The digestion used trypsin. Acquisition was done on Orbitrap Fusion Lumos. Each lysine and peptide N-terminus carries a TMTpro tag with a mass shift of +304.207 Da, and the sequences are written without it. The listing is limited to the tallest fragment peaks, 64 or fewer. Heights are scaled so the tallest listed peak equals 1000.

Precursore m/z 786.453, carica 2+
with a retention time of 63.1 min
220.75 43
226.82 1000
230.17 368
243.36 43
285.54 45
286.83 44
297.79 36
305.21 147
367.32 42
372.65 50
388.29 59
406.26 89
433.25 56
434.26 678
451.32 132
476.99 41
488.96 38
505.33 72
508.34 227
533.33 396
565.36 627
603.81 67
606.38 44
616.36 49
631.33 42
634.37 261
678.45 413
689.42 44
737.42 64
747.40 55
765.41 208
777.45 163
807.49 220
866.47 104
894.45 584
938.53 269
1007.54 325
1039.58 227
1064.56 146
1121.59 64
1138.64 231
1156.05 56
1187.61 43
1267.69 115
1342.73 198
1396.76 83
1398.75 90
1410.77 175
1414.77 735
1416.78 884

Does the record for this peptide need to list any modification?
No, nothing to report.

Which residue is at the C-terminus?
Lysine, written K.

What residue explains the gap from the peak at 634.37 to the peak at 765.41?
The residue matching the gap of 131.04 is methionine (M), residue mass 131.04.

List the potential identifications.
EVTMELGGK
Probability correct: 99%

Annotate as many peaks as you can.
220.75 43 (unknown)
226.82 1000 (unknown)
230.17 368 (unknown)
243.36 43 (unknown)
285.54 45 (unknown)
286.83 44 (unknown)
297.79 36 (unknown)
305.21 147 (whole tag)
367.32 42 (unknown)
372.65 50 (unknown)
388.29 59 (unknown)
406.26 89 (a1)
433.25 56 (unknown)
434.26 678 (b1)
451.32 132 (y1)
476.99 41 (unknown)
488.96 38 (unknown)
505.33 72 (a2)
508.34 227 (y2)
533.33 396 (b2)
565.36 627 (y3)
603.81 67 (unknown)
606.38 44 (a3)
616.36 49 (b3-H2O)
631.33 42 (unknown)
634.37 261 (b3)
678.45 413 (y4)
689.42 44 (unknown)
737.42 64 (a4)
747.40 55 (b4-H2O)
765.41 208 (b4)
777.45 163 (p-H2O(2+))
807.49 220 (y5)
866.47 104 (a5)
894.45 584 (b5)
938.53 269 (y6)
1007.54 325 (b6)
1039.58 227 (y7)
1064.56 146 (b7)
1121.59 64 (b8)
1138.64 231 (y8)
1156.05 56 (unknown)
1187.61 43 (unknown)
1267.69 115 (unknown)
1342.73 198 (unknown)
1396.76 83 (unknown)
1398.75 90 (unknown)
1410.77 175 (unknown)
1414.77 735 (unknown)
1416.78 884 (unknown)